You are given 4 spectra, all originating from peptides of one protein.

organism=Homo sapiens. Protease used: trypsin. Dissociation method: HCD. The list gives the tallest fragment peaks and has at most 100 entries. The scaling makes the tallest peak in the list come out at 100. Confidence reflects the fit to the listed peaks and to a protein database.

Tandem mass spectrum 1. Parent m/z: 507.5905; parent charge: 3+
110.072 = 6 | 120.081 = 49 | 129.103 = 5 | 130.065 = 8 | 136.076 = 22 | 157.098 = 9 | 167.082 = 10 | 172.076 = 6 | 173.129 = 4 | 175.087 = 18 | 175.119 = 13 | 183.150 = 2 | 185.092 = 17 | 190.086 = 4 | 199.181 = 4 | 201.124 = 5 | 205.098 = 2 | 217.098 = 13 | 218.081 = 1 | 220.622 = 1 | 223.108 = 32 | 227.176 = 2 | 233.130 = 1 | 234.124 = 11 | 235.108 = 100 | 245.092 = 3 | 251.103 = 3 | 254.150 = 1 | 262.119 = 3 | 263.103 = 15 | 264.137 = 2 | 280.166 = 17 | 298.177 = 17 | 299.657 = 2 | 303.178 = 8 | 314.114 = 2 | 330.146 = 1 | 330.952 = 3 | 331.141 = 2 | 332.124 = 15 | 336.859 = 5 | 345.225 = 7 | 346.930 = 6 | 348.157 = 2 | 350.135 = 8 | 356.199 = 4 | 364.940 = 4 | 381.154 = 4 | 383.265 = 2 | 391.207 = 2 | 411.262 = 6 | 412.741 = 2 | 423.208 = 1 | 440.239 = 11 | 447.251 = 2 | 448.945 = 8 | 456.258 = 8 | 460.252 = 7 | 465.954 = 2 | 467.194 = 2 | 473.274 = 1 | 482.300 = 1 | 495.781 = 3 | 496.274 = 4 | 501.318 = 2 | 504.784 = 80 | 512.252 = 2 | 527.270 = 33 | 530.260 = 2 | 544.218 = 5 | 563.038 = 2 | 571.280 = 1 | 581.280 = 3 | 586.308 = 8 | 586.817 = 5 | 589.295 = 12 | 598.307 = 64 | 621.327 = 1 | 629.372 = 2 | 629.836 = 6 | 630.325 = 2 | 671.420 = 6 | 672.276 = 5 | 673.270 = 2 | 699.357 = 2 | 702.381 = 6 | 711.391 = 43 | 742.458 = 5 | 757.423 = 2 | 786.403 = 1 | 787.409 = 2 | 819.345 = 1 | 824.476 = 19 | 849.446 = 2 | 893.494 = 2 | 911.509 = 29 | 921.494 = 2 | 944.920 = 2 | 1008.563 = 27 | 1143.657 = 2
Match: N(deam)FSYPSLLASHQR
Reliability: almost certain
Alternatives: none
Fragment assignments:
m/z 110.072: imm. H
m/z 120.081: imm. F
m/z 136.076: imm. Y
m/z 157.098: int PS-CO
m/z 167.082: int PS-H2O
m/z 173.129: int SL-CO
m/z 175.119: y1
m/z 185.092: int PS
m/z 199.181: int LL-CO
m/z 201.124: int SL
m/z 220.622: y3(2+)
m/z 223.108: int SY-CO
m/z 227.176: int LL
m/z 235.108: a2
m/z 245.092: b2-H2O
m/z 251.103: int SY
m/z 263.103: b2
m/z 264.137: y4(2+)
m/z 280.166: int PSL-H2O
m/z 298.177: int PSL
m/z 299.657: y5(2+)
m/z 303.178: y2
m/z 330.146: int SYP-H2O
m/z 332.124: b3-H2O
m/z 348.157: int SYP
m/z 350.135: b3
m/z 356.199: y6(2+)
m/z 411.262: int PSLL
m/z 412.741: y7(2+)
m/z 423.208: y3-NH3
m/z 440.239: y3
m/z 447.251: y8-H2O(2+)
m/z 456.258: y8(2+)
m/z 482.300: int PSLLA
m/z 495.781: y9-H2O(2+)
m/z 496.274: y9-NH3(2+)
m/z 504.784: y9(2+)
m/z 527.270: y4
m/z 581.280: y5-NH3
m/z 598.307: y5
m/z 629.836: y11(2+)
m/z 711.391: y6
m/z 824.476: y7
m/z 893.494: y8-H2O
m/z 911.509: y8
m/z 1008.563: y9

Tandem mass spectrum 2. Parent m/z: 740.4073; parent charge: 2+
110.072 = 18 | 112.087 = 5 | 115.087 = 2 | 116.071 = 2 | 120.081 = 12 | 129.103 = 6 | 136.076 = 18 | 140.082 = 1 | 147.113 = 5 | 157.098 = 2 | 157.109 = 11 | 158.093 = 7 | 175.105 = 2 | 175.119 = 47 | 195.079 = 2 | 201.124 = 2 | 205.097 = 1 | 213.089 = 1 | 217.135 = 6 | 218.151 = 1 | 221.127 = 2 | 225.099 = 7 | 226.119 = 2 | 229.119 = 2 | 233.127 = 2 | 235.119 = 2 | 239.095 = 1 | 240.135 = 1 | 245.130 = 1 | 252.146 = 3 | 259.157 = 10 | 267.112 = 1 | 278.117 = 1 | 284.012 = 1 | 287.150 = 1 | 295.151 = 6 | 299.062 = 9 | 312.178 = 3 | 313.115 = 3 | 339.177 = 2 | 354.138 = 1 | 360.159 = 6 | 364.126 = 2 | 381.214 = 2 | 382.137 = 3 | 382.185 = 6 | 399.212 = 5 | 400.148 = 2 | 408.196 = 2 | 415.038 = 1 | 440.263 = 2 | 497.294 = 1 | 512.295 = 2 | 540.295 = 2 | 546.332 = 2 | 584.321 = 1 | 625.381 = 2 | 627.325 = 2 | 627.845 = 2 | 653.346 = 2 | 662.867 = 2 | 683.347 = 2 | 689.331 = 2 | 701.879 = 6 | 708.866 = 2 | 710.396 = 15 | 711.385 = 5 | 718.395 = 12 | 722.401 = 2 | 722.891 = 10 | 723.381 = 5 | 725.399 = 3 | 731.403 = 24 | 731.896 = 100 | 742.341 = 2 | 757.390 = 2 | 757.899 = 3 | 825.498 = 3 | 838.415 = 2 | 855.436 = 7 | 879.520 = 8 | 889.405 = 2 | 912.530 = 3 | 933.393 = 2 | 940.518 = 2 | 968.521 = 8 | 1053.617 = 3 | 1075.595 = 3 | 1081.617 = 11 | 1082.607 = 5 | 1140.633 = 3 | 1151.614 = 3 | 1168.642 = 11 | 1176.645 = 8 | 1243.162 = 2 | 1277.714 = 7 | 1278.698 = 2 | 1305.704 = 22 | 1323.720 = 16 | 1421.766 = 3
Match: RFTYSSLLLSHR
Reliability: almost certain
Alternatives: none
Fragment assignments:
m/z 110.072: imm. H
m/z 112.087: imm. R-NH3
m/z 120.081: imm. F
m/z 136.076: imm. Y
m/z 157.109: y1-H2O
m/z 158.093: y1-NH3
m/z 175.119: y1
m/z 201.124: int SL
m/z 225.099: int SH
m/z 287.150: b2-NH3
m/z 295.151: y2-NH3
m/z 312.178: y2
m/z 382.185: y3-NH3
m/z 399.212: y3
m/z 512.295: y4
m/z 625.381: y5
m/z 653.346: b11(2+)
m/z 731.403: p-H2O(2+)
m/z 731.896: p-NH3(2+)
m/z 825.498: y7
m/z 838.415: b7-NH3
m/z 855.436: b7
m/z 912.530: y8
m/z 968.521: b8
m/z 1053.617: a9
m/z 1075.595: y9
m/z 1081.617: b9
m/z 1151.614: b10-NH3
m/z 1168.642: b10
m/z 1176.645: y10
m/z 1305.704: b11
m/z 1323.720: y11

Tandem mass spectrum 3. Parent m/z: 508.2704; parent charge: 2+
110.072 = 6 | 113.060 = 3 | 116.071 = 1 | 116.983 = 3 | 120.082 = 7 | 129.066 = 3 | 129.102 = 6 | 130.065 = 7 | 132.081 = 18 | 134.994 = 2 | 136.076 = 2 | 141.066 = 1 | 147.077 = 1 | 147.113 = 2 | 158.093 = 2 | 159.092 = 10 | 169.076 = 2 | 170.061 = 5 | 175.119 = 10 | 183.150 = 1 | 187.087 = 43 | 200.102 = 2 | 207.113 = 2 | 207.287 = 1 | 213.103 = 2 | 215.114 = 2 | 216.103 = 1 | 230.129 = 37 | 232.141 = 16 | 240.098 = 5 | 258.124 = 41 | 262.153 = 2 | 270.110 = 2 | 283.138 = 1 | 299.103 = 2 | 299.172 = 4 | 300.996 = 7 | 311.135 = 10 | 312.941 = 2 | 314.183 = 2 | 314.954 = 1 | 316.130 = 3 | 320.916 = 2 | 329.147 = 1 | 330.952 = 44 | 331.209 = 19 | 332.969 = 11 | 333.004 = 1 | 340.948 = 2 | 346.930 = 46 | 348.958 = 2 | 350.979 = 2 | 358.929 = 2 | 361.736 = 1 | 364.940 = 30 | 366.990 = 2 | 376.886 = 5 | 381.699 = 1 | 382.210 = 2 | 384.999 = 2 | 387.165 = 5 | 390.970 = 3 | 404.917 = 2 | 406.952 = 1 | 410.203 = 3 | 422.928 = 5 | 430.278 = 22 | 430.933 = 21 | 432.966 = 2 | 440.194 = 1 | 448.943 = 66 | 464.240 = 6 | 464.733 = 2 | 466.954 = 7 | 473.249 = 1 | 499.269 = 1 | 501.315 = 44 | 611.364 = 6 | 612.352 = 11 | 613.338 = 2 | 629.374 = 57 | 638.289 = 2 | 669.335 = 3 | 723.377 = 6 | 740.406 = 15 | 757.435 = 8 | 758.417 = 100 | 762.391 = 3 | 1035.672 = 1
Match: AWQ(deam)QAVVGR
Reliability: almost certain
Alternatives: none
Fragment assignments:
m/z 158.093: y1-NH3
m/z 159.092: imm. W
m/z 175.119: y1
m/z 200.102: int QA
m/z 215.114: y2-NH3
m/z 230.129: a2
m/z 232.141: y2
m/z 258.124: b2
m/z 299.172: int QAV
m/z 314.183: y3-NH3
m/z 316.130: int WQ(deam)
m/z 329.147: int Q(deam)QA
m/z 331.209: y3
m/z 387.165: b3
m/z 430.278: y4
m/z 464.240: y8-NH3(2+)
m/z 499.269: p-H2O(2+)
m/z 501.315: y5
m/z 612.352: y6-NH3
m/z 629.374: y6
m/z 758.417: y7

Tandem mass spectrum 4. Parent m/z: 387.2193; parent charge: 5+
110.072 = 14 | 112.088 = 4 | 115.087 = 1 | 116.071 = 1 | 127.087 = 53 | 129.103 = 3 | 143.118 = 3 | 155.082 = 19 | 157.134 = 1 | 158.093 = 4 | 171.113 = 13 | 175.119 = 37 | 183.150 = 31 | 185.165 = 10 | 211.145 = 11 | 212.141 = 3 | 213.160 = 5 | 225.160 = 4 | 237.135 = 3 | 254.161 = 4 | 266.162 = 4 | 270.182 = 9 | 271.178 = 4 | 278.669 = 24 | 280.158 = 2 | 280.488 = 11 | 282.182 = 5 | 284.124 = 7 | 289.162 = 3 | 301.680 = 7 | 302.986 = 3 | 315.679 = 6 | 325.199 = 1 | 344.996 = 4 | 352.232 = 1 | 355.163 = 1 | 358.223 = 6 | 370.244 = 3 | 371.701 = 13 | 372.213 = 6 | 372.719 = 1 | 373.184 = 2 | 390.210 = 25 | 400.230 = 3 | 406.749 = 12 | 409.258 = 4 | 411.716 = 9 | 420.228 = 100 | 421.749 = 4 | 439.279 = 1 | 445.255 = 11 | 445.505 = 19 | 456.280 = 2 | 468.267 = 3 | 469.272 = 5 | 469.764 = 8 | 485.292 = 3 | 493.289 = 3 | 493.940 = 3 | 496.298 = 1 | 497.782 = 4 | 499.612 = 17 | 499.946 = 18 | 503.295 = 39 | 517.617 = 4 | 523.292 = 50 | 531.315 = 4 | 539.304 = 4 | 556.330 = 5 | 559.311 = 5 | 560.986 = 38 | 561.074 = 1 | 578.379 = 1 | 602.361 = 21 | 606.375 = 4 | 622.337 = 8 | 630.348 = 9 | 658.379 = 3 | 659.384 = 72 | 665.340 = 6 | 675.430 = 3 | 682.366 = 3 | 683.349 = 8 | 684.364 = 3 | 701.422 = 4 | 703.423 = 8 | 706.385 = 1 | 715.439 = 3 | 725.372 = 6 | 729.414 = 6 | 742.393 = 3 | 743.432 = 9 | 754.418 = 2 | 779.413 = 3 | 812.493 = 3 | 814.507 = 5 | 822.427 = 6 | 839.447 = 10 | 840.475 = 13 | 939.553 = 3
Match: GPPLAPRPAHVPGEAGPRR
Reliability: almost certain
Alternatives: none
Fragment assignments:
m/z 110.072: imm. H
m/z 112.088: imm. R-NH3
m/z 127.087: a2
m/z 155.082: b2
m/z 158.093: y1-NH3
m/z 175.119: y1
m/z 183.150: int PL-CO
m/z 211.145: int PL
m/z 237.135: int HV
m/z 254.161: int PR
m/z 278.669: y5(2+)
m/z 280.488: y8(3+)
m/z 282.182: int PLA
m/z 284.124: int PGE
m/z 325.199: int APR
m/z 355.163: int PGEA
m/z 371.701: y7(2+)
m/z 411.716: y8-NH3(2+)
m/z 420.228: y8(2+)
m/z 468.267: y4-NH3
m/z 469.764: y9(2+)
m/z 485.292: y4
m/z 497.782: b10(2+)
m/z 499.612: y14(3+)
m/z 499.946: y14(3+) 13C
m/z 523.292: y15(3+)
m/z 539.304: y5-NH3
m/z 556.330: y5
m/z 559.311: int PRPAH
m/z 560.986: y16(3+)
m/z 622.337: y12(2+)
m/z 658.379: int PRPAHV
m/z 725.372: y7-NH3
m/z 742.393: y7
m/z 822.427: y8-NH3
m/z 839.447: y8
m/z 840.475: b9-NH3

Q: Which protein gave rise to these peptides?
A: Zinc finger protein 785 (ZNF785, A8K8V0).

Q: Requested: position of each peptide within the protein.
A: GPPLAPRPAHVPGEAGPRR (2-20), NFSYPSLLASHQR (180-192), RFTYSSLLLSHR (320-331), AWQQAVVGR (370-378).

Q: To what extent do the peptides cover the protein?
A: The covered part amounts to 53 of 405 residues (13%).